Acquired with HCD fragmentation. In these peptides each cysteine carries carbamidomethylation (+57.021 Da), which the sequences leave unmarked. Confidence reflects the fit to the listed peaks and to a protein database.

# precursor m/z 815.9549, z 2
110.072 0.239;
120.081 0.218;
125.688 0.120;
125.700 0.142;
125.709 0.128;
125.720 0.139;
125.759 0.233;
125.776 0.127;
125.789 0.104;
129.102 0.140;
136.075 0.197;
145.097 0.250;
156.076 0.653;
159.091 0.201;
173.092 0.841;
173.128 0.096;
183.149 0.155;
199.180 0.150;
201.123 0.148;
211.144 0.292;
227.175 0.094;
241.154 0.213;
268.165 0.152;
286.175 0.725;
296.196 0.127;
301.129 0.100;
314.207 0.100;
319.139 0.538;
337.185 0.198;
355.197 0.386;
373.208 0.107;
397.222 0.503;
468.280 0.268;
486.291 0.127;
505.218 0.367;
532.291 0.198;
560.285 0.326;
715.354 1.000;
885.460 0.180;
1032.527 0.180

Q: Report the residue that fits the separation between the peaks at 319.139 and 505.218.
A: They sit 186.079 apart, and that matches tryptophan (W) (residue mass 186.079).

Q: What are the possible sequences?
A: {"TALLSLFGIPLWYH": "high", "TALSLLFGIPLWYH": "very low"}
Two adjacent residues could be the other way round.

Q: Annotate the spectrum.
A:
156.076  y(1)
319.139  y(2)
505.218  y(3)
715.354  y(5)
885.460  y(7)
1032.527  y(8)
173.092  b(2)
286.175  b(3)
486.291  b(5)
301.129  y(2)-H2O
268.165  b(3)-H2O
468.280  b(5)-H2O
145.097  a(2)
173.128  LS-CO internal
183.149  IP-CO internal
199.180  LL-CO internal
201.123  LS internal
211.144  IP internal
227.175  LL internal
296.196  LLS-H2O internal
314.207  LLS internal
397.222  PLW internal
560.285  PLWY internal
110.072  imm(H)
120.081  imm(F)
136.075  imm(Y)
159.091  imm(W)

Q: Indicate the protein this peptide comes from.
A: SUN domain-containing protein 2 (SUN2, Q9UH99), residues 571 to 584.

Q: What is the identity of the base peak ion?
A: The signal at m/z 715.354 is annotated y(5): the last 5 residues (PLWYH), charge 1+.

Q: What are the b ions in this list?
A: b2, b3 and b5.